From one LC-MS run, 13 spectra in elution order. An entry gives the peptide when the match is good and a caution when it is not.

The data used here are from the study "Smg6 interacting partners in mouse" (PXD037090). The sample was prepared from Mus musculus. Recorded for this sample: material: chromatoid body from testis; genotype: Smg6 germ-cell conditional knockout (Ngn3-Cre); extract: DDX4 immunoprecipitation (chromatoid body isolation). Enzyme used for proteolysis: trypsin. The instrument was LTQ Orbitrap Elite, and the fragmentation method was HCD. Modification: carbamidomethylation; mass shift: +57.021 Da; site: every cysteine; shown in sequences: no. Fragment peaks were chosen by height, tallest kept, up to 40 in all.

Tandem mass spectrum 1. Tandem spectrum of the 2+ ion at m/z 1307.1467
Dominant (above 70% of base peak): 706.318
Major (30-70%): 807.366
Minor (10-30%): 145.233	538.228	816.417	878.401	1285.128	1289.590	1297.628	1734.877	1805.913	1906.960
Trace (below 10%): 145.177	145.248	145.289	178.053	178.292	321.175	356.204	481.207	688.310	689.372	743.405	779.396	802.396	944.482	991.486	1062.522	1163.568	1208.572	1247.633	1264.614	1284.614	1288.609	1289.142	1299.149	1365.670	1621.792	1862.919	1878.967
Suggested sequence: AQRPSTTTTTTTTTTALATPAGCSSK picked at isotope +1 (99%)
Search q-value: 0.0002; Taxon: Mus musculus
Matched peaks:
321.175  y3 +SSK
481.207  y4 +C
538.228  y5 +G
706.318  y7 +PA
807.366  y8 +T
878.401  y9 +A
991.486  y10 +L
1062.522  y11 +A
1163.568  y12 +T
1264.614  y13 +T
1365.670  y14 +T
356.204  b3 +AQR
944.482  b9
1247.633  b12 +TTT
1621.792  b16
1734.877  b17 +L
1805.913  b18 +A
1906.960  b19 +T
688.310  y7-H2O
802.396  b16-H2O(2+)
1878.967  a19
1297.628  parent-H2O(2+)

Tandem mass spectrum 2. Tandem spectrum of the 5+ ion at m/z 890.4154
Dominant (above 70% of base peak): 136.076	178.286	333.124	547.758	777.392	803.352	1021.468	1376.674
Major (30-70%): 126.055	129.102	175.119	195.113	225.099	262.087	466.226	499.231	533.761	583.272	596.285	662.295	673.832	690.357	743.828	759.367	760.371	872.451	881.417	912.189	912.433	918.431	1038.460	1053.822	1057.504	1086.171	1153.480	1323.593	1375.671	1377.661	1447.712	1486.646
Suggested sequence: YGPQYGHPPPPPPPPDYGPHADSPVLMVYGLDQSKMNCDR picked at isotope +1 (90%)
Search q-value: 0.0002; Taxon: Mus musculus
Matched peaks:
175.119  y1 +R
1153.480  y9
1323.593  y11 +GL
662.295  y11(2+)
1486.646  y12 +Y
743.828  y12(2+)
918.431  y24(3+)
1021.468  y27(3+) +PPD
1053.822  y28(3+) +P
1086.171  y29(3+) +P
803.352  b7
499.231  b9(2+) +PP
547.758  b10(2+) +P
596.285  b11(2+) +P
195.113  int PP
136.076  immonium Y

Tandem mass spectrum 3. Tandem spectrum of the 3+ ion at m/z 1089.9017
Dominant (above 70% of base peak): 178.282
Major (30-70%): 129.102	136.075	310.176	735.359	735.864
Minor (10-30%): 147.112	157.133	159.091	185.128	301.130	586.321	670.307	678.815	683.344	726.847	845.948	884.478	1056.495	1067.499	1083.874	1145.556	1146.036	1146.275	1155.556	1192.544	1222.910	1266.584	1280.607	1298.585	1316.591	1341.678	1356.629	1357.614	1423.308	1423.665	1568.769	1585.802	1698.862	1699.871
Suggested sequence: WRVENQENVSNLVIDDTELKQVAYIYK picked at isotope +1 (90%)
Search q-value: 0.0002; Taxon: Mus musculus
Matched peaks:
147.112  y1 +K
310.176  y2 +Y
586.321  y4 +YI
884.478  y7 +QVA
1585.802  y13
1698.862  y14 +I
1056.495  b8
1155.556  b9 +V
1356.629  b11 +SN
678.815  b11(2+)
735.359  b12(2+) +L
1568.769  b13 +V
129.102  y1-H2O
670.307  b11-NH3(2+)
726.847  b12-NH3(2+)
1083.874  parent-NH3(3+)
136.075  immonium Y
159.091  immonium W
735.864  b12(2+) isotope
1699.871  y14 isotope

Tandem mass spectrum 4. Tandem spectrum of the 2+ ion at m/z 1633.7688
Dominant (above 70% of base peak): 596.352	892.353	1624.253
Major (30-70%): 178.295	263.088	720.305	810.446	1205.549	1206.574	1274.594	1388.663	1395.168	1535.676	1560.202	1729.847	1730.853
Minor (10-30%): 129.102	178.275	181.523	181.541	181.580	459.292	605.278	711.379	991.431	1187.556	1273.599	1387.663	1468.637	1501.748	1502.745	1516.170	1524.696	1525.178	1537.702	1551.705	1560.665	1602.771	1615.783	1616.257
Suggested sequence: MMVDKDGDVTITNDGATILSMMDVDHQIAK picked at isotope +2 (85%)
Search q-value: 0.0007; Taxon: Mus musculus
Matched peaks:
459.292  y4
596.352  y5 +H
711.379  y6 +D
810.446  y7 +V
1187.556  y10 +MMD
1274.594  y11 +S
1387.663  y12 +L
1729.847  y16
263.088  b2 +MM
605.278  b5 +VDK
720.305  b6 +D
892.353  b8 +GD
991.431  b9 +V
1205.549  b11 +TI
1535.676  b14 +TND
129.102  y1-H2O
1624.253  parent-NH3(2+)
1388.663  y12 isotope
1730.853  y16 isotope

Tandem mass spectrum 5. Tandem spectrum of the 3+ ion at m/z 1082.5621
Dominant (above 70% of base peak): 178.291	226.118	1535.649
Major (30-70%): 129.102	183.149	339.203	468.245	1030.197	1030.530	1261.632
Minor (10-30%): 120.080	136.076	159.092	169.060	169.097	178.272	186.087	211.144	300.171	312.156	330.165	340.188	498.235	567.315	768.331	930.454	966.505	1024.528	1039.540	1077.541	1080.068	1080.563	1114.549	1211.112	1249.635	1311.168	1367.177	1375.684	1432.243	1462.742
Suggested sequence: GVPQIEVTFDIDANGILNVTAADKSTGKENK picked at isotope +1 (90%)
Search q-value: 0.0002
Matched peaks:
1077.541  y10
1249.635  y12 +TA
1462.742  y14 +NV
1080.068  y21(2+)
1211.112  y23(2+) +FD
1261.632  y24(2+) +T
1311.168  y25(2+) +V
1375.684  y26(2+) +E
1432.243  y27(2+) +I
1030.197  y29(3+) +PQ
330.165  y6-NH3(2+)
1367.177  y26-NH3(2+)
129.102  a2
339.203  int PQI
468.245  int PQIE
567.315  int PQIEV
120.080  immonium F
1030.530  y29(3+) isotope
1080.563  y21(2+) isotope

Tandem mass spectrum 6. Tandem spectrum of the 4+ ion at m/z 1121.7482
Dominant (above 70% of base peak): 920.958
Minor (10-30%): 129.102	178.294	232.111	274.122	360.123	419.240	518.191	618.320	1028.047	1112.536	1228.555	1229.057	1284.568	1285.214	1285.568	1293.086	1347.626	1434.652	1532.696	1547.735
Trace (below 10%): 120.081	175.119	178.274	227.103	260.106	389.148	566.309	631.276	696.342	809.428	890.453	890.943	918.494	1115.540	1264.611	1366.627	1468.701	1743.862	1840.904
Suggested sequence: CVEELPEWNFDGSSTFQSEGSNSDMYLHPVAMFRDPFR picked at isotope +2 (30%); alternatively CVEELPEWNFDGSSTFQSEGSN[+0.9840]SDMYLHPVAMFRDPFR picked at isotope +1 (20%); alternatively CVEELPEWNFDGSSTFQ[+0.9840]SEGSNSDMYLHPVAMFRDPFR picked at isotope +1 (10%)
Either deamidation, or the instrument picked a heavier isotope.
Matched peaks under the best match:
175.119  y1 +R
419.240  y3 +PF
618.320  y10(2+)
890.453  y14(2+)
1228.555  y21(2+)
1284.568  y33(3+)
260.106  b2 +CV
389.148  b3 +E
518.191  b4 +E
631.276  b5 +L
232.111  a2
120.081  immonium F
1229.057  y21(2+) isotope

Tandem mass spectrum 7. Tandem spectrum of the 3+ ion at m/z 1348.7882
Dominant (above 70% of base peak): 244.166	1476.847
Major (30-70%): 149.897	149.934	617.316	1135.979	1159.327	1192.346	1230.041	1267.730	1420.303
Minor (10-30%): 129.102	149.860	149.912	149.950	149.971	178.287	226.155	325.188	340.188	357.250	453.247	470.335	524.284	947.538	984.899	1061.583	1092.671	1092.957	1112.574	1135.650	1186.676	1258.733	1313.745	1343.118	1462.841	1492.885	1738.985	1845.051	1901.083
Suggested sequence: HLQLAIRNDEELNKLLGRVTIAQGGVLPNIQAVLLPK (40%)
Matched peaks:
244.166  y2 +PK
357.250  y3 +L
470.335  y4 +L
1092.671  y10
1061.583  b9
1901.083  b16
1313.745  b23(2+)
1420.303  b26(2+) +GGV
1476.847  b27(2+) +L
129.102  y1-H2O
226.155  y2-H2O
1343.118  parent-NH3(3+)
325.188  int LPN
453.247  int PNIQ
524.284  int PNIQA

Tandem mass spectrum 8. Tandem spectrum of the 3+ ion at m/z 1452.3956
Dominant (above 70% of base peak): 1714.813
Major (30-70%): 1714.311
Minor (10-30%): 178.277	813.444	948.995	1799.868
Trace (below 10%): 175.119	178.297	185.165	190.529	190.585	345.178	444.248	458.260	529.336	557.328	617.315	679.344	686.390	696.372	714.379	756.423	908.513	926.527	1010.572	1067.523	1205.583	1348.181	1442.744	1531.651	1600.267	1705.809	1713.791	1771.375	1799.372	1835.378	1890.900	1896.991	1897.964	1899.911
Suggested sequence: VISTGVQAGIPMPCFTTALSFYDGYRHEMLPANLIQAQR picked at isotope +2 (60%)
Matched peaks:
175.119  y1 +R
1010.572  y9
1896.991  y16
948.995  y16(2+)
1600.267  y27(2+)
1714.311  y29(2+) +PM
1799.372  y31(2+) +GI
458.260  b5
557.328  b6 +V
756.423  b8 +QA
813.444  b9 +G
926.527  b10 +I
1705.809  y29-NH3(2+)
908.513  b10-H2O
185.165  a2
529.336  a6
345.178  int STGV
1714.813  y29(2+) isotope
1799.868  y31(2+) isotope

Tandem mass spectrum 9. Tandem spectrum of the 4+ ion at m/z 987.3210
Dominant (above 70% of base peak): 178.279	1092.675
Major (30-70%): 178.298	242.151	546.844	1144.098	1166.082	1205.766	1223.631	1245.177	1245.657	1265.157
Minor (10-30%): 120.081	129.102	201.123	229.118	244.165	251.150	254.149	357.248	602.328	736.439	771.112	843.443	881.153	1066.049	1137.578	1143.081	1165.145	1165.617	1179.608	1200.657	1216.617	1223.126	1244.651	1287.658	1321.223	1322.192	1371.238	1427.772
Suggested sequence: HLQLAIRNDEELN[+0.9840]KLLGGVTIAQGGVLPNIQAVLLPK (15%); alternatively HLQLAIRN[+0.9840]DEELNKLLGGVTIAQGGVLPNIQAVLLPK (15%); alternatively HLQ[+0.9840]LAIRNDEELNKLLGGVTIAQGGVLPNIQAVLLPK (5%)
Positional isomers that this scan does not fully resolve.
Matched peaks under the best match:
244.165  y2 +PK
357.248  y3 +L
1092.675  y10
546.844  y10(2+)
1205.766  y11 +L
251.150  b2 +HL
1165.145  b21(2+)
1200.657  b22(2+) +A
1371.238  b26(2+)
1427.772  b27(2+) +L
129.102  y1-H2O

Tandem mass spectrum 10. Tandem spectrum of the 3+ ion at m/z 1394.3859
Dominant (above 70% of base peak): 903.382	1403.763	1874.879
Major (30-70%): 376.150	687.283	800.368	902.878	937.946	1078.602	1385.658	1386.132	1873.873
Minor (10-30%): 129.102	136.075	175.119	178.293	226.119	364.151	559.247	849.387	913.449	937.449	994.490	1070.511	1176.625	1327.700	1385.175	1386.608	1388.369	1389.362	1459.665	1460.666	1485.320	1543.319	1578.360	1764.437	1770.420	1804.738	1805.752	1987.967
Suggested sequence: GIEEEEILPGFILCEPSNLCHSGRTFDVQIVIIEHK picked at isotope +2 (55%)
Matched peaks:
687.283  b6
800.368  b7 +I
913.449  b8 +L
1327.700  b12
129.102  y1-H2O

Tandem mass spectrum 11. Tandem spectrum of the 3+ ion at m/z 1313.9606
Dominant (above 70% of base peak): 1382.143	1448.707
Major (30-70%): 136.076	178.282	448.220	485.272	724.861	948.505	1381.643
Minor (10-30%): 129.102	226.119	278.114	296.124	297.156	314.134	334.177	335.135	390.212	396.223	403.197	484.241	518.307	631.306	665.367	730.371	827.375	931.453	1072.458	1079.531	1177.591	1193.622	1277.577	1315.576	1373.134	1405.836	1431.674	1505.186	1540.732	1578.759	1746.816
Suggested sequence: IGYNPDTVAFVPISGWN[+0.9840]GDNMLEPSANMPWFKGWK (55%); alternatively IGYNPDTVAFVPISGWNGDN[+0.9840]MLEPSANMPWFKGWK (15%)
Positional isomers that this scan does not fully resolve.
Matched peaks under the best match:
390.212  y3 +GWK
518.307  y4 +K
665.367  y5 +F
948.505  y7 +PW
1079.531  y8 +M
1448.707  y12
724.861  y12(2+)
1382.143  y24(2+)
1431.674  y25(2+) +V
1505.186  y26(2+) +F
1540.732  y27(2+) +A
1746.816  y31(2+)
334.177  b3 +IGY
448.220  b4 +N
931.453  b9
1177.591  b11 +FV
129.102  y1-H2O
1373.134  y24-H2O(2+)
278.114  int YN
296.124  int PDT-H2O
314.134  int PDT
335.135  int GYN
484.241  int PDTVA
631.306  int PDTVAF
136.076  immonium Y

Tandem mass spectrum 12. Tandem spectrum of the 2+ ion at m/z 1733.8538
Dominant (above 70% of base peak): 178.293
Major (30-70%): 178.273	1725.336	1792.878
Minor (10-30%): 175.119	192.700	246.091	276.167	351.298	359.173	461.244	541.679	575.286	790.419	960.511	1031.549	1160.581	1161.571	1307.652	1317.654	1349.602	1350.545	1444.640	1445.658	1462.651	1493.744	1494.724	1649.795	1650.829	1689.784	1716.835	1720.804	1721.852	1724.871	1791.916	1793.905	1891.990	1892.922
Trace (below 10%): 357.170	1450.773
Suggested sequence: NMITGTSQADCAVLIVAAGVGEFEAGISKNGQTR picked at isotope +1 (50%); alternatively NMITGTSQ[+0.9840]ADCAVLIVAAGVGEFEAGISKNGQTR (35%)
Either deamidation, or the instrument picked a heavier isotope.
Matched peaks under the best match:
175.119  y1 +R
276.167  y2 +T
461.244  y4 +GQ
575.286  y5 +N
790.419  y7 +SK
960.511  y9 +GI
1031.549  y10 +A
1160.581  y11 +E
1307.652  y12 +F
1493.744  y14 +GE
1649.795  y16 +GV
1791.916  y18 +AA
246.091  b2 +NM
359.173  b3 +I
1349.602  b13
1462.651  b14 +L
1444.640  b14-H2O
1445.658  b14-NH3
1494.724  b30-NH3(2+)
1724.871  parent-NH3(2+)

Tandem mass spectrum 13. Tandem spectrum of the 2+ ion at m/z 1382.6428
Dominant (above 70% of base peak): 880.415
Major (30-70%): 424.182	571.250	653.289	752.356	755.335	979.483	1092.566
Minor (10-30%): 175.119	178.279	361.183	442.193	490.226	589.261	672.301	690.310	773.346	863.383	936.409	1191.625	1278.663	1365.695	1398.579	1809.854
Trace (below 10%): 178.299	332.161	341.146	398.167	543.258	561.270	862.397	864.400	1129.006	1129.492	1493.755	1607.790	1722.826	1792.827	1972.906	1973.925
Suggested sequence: SPAKLNQSGASVGTDEESDVTQEEER picked at isotope +1 (55%); alternatively LKTWCMYFESSDLSRSGAGQEVGR (10%)
More than one peptide fits the precursor and some of the fragments.
Matched peaks under the best match:
175.119  y1 +R
690.310  y5
1972.906  b20
672.301  y5-H2O
773.346  y6-H2O
1973.925  b20 isotope